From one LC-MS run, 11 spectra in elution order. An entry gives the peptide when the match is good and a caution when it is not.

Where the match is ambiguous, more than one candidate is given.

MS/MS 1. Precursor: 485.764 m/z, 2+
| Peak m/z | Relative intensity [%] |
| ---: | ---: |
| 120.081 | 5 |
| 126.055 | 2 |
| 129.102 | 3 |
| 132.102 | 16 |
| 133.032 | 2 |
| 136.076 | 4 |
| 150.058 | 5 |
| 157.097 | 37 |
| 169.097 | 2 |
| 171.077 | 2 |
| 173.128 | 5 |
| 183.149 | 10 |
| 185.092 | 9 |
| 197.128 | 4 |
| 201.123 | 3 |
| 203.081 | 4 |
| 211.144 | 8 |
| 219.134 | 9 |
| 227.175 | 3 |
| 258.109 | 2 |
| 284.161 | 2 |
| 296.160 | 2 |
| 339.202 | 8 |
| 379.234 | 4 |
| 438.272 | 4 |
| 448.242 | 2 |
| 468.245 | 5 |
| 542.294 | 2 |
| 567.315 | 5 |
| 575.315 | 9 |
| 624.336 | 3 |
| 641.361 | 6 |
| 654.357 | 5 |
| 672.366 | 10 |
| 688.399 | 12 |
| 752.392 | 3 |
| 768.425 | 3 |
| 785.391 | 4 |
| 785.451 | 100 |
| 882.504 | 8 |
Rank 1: VPIQEGQSL, 85%
Formula: C42H71N11O15
Backbone bonds with an ion: 6 of 8
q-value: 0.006
Ion assignments: y1 = 132.102, b2 = 197.128, y2-H2O = 201.123, y2 = 219.134, b4 = 438.272, b5 = 567.315, b6 = 624.336, b7 = 752.392

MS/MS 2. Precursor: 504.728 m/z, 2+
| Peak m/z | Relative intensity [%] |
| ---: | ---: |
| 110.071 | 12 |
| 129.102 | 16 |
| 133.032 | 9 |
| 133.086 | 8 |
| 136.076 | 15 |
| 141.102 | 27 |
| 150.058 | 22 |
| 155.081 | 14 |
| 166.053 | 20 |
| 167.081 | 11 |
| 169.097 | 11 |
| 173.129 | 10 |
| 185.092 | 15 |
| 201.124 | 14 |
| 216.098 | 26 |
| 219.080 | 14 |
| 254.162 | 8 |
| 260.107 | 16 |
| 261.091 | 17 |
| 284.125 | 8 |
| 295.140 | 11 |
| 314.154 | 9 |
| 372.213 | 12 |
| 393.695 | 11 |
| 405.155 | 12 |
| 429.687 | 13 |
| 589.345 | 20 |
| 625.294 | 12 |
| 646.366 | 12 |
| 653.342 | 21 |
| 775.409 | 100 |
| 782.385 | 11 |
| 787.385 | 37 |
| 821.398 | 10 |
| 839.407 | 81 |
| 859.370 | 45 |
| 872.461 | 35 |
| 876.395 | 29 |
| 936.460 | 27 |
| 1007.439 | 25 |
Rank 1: ISMSQPSQM, 70%
Ion assignments: y1 = 150.058, a2 = 173.129, b2 = 201.124, y2-H2O = 260.107, y2-NH3 = 261.091, b3-H2O = 314.154

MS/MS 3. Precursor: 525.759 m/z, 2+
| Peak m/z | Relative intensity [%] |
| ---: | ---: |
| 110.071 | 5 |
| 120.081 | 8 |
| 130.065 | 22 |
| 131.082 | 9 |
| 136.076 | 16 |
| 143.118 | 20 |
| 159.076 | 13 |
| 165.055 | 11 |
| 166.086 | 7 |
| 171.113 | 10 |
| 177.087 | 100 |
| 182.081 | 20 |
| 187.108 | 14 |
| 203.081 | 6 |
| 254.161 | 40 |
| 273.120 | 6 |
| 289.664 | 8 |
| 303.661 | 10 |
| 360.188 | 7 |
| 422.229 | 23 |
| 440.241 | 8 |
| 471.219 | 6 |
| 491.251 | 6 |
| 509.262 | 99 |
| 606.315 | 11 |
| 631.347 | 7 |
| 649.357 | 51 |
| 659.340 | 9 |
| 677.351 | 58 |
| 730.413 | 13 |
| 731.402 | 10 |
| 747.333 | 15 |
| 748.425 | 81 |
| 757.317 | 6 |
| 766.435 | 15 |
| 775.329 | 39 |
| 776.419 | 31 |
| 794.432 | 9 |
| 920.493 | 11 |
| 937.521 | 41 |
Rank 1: unassigned

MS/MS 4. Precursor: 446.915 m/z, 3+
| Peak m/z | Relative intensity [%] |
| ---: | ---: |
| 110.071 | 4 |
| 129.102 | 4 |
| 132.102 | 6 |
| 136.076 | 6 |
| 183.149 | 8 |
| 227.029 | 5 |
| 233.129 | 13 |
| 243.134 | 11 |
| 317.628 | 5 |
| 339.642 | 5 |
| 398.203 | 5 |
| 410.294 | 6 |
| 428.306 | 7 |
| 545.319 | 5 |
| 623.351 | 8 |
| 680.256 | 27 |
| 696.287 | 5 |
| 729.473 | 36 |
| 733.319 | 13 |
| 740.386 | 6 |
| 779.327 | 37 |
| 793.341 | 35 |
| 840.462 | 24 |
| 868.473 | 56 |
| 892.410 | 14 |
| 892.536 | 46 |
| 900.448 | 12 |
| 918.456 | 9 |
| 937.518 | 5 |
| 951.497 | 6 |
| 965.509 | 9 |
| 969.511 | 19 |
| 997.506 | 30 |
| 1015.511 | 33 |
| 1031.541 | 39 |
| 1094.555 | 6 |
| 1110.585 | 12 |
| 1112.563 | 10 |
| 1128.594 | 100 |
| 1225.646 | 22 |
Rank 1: LPPYKRWHEL, 99%
Formula: C65H95N17O14
Backbone bonds with an ion: 7 of 9
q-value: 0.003
Ion assignments: immonium H = 110.071, y1 = 132.102, immonium Y = 136.076, a2 = 183.149, y2-H2O = 243.134, y3 = 398.203, int(PYKR) = 545.319, y5 = 740.386, y6 = 868.473, y7 = 1031.541, y8-H2O = 1110.585, y8 = 1128.594, y9 = 1225.646

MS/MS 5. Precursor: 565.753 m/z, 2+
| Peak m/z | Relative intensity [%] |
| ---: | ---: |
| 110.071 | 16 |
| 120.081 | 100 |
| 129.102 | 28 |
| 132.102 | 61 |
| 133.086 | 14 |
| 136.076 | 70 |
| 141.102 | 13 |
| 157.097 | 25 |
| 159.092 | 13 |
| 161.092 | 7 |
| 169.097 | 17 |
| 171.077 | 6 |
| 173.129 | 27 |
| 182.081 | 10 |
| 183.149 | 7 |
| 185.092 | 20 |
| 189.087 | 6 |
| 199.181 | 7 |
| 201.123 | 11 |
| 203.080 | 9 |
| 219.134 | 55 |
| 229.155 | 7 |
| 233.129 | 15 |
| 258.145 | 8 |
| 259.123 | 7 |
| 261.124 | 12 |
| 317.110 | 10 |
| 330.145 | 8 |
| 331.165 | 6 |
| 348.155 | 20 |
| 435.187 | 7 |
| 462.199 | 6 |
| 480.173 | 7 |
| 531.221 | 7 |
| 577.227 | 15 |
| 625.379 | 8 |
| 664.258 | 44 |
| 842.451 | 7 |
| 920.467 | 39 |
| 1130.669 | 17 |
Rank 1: SPYSNDFTSL, 98%
Formula: C50H71N11O19
Backbone bonds with an ion: 6 of 9
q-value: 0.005
Ion assignments: immonium F = 120.081, y1 = 132.102, immonium Y = 136.076, a2 = 157.097, int(TS-CO) = 161.092, int(TS-H2O) = 171.077, b2 = 185.092, int(TS) = 189.087, y2-H2O = 201.123, y2 = 219.134, int(PY-CO) = 233.129, int(PY) = 261.124, int(SND) = 317.110, b3-H2O = 330.145, b3 = 348.155, b4 = 435.187, int(PYSN) = 462.199, int(YSND) = 480.173, b5-H2O = 531.221, int(PYSND) = 577.227, b6 = 664.258

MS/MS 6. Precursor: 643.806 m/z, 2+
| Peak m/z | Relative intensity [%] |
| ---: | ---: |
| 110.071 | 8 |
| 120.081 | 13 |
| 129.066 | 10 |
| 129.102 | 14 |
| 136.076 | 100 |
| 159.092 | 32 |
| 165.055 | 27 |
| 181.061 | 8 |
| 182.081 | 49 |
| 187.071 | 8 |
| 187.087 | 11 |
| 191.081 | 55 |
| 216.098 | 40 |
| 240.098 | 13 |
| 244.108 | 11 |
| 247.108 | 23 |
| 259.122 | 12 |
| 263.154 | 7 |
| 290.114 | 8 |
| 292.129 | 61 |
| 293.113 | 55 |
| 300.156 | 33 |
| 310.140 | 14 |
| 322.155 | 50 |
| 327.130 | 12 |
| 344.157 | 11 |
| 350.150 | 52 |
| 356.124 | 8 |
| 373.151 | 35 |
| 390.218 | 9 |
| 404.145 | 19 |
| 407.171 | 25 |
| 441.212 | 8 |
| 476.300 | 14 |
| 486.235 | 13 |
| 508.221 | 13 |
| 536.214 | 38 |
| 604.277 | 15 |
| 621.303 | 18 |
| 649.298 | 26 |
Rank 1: YWGEIISQQY, 98%
Formula: C61H83N13O18
Backbone bonds with an ion: 6 of 9
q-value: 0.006
Ion assignments: immonium Y = 136.076, immonium W = 159.092, y1 = 182.081, int(GE) = 187.071, int(SQ) = 216.098, int(WG) = 244.108, y2-H2O = 292.129, y2-NH3 = 293.113, int(GEI) = 300.156, y2 = 310.140, a2 = 322.155, int(SQQ) = 344.157, b2 = 350.150, int(WGE) = 373.151, b3 = 407.171, int(WGEI) = 486.235, a4 = 508.221, b4 = 536.214, a5 = 621.303, b5 = 649.298

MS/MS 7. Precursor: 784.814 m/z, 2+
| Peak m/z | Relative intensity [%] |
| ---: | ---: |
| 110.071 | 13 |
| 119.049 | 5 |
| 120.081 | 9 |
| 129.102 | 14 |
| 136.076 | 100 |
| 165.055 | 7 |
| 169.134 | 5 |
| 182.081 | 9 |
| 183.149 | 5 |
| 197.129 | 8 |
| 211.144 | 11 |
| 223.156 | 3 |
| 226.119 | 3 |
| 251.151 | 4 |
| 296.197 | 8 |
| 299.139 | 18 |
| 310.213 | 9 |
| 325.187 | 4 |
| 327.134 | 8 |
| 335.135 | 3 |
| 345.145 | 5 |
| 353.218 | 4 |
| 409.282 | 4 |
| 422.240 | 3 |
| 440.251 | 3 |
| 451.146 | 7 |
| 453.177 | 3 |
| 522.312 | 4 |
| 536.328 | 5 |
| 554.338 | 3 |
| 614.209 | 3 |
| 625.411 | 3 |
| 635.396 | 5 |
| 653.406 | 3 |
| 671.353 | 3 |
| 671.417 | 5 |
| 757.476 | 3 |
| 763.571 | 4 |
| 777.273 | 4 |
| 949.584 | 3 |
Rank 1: YYYDGDIGNYYY, 85%
Formula: C76H89N13O24
Backbone bonds with an ion: 4 of 11
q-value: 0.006
Ion assignments: immonium Y = 136.076, y1 = 182.081, a2 = 299.139, b2 = 327.134, int(GNY) = 335.135, y2 = 345.145, int(YDGD) = 451.146, b6 = 777.273

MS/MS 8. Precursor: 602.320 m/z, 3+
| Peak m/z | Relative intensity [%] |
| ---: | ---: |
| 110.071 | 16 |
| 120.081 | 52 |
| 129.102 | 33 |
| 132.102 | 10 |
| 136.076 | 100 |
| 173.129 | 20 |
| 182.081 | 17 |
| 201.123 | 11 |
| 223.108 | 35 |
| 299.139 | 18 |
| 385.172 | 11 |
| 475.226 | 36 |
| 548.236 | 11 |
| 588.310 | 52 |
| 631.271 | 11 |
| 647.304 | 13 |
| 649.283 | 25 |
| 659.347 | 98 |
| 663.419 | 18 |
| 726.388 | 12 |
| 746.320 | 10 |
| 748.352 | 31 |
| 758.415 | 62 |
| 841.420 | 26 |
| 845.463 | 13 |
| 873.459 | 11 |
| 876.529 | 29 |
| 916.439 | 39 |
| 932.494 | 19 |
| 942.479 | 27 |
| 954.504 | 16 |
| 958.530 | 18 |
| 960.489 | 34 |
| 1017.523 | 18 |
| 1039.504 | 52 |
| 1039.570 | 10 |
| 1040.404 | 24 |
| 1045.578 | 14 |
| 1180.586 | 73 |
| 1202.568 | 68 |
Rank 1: no reliable match

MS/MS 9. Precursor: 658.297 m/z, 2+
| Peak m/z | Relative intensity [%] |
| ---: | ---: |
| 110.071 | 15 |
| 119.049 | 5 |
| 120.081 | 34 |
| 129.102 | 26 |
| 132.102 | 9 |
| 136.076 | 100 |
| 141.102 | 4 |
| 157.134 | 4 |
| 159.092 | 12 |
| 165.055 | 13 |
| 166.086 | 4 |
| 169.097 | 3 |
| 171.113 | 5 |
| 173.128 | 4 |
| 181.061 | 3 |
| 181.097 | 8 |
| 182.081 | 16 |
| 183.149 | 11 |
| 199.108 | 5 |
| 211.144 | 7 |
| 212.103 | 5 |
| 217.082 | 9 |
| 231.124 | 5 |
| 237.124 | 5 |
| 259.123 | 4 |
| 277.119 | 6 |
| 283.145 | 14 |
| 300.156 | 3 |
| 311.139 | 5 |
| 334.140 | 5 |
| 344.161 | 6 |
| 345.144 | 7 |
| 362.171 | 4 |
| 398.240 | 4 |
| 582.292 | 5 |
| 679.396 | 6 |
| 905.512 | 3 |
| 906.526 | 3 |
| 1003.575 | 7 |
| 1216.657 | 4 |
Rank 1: YFEGLYPTYY, 55%
Ion assignments: immonium F = 120.081, immonium Y = 136.076, int(GL) = 171.113, int(PT-H2O) = 181.097, y1 = 182.081, int(PT) = 199.108, int(FE) = 277.119, a2 = 283.145, int(EGL) = 300.156, b2 = 311.139, int(FEG) = 334.140, int(YPT-H2O) = 344.161, y2 = 345.144, int(YPT) = 362.171

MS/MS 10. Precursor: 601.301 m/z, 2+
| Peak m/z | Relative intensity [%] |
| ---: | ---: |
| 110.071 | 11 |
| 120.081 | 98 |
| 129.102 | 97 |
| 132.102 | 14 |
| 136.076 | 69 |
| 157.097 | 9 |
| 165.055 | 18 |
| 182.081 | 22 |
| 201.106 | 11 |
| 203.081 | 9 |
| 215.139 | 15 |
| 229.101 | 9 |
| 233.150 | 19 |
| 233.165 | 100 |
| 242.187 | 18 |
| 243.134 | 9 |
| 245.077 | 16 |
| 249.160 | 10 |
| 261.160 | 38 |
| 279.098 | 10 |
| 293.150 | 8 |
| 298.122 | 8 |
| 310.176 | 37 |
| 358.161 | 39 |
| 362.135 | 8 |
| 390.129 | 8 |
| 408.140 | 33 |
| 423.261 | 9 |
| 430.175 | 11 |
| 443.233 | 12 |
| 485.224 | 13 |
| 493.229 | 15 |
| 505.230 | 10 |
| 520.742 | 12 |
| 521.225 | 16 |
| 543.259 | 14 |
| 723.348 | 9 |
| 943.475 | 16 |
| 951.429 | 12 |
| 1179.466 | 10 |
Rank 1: SPMNLPTPMTL, 90%
Formula: C52H88N12O16S2
Backbone bonds with an ion: 4 of 10
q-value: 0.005
Ion assignments: y1 = 132.102, a2 = 157.097, y2-H2O = 215.139, y2 = 233.150, b3-H2O = 298.122, b4 = 430.175, y4-H2O = 443.233, b5 = 543.259, b7-H2O = 723.348, b9-H2O = 951.429

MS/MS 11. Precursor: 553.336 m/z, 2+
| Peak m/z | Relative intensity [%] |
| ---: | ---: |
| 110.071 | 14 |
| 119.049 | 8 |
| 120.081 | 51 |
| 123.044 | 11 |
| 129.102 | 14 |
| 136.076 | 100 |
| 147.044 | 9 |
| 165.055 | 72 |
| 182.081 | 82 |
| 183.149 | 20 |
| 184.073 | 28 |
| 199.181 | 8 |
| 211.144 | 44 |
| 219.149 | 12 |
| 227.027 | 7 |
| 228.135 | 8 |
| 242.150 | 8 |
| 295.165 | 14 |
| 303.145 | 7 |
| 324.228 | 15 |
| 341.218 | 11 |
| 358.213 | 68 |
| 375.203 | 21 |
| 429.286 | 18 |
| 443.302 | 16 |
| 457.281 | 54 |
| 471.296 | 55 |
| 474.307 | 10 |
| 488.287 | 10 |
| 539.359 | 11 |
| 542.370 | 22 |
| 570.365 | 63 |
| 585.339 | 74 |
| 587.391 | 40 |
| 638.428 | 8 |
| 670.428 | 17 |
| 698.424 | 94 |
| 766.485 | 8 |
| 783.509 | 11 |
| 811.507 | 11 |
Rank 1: IPLFVQLLY, 98%
Formula: C57H88N10O12
Backbone bonds with an ion: 7 of 8
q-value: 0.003
Ion assignments: immonium F = 120.081, immonium Y = 136.076, y1 = 182.081, a2 = 183.149, b2 = 211.144, int(VQ) = 228.135, int(QL) = 242.150, y2 = 295.165, b3 = 324.228, int(VQL) = 341.218, int(PLF) = 358.213, int(FVQ) = 375.203, a4 = 443.302, int(PLFV) = 457.281, b4 = 471.296, int(LFVQ) = 488.287, a5 = 542.370, b5 = 570.365, int(PLFVQ) = 585.339, a6 = 670.428, b6 = 698.424, a7 = 783.509, b7 = 811.507

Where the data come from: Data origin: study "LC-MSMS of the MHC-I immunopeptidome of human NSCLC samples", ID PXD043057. Source species: Homo sapiens. Recorded for this sample: material: lung tumor tissue; clinical group: non-small cell lung carcinoma; extract: MHC class I immunoprecipitation (W6/32), eluted peptides. A protease was not used on the sample before the peptides were measured. Analysis was carried out on orbitrap.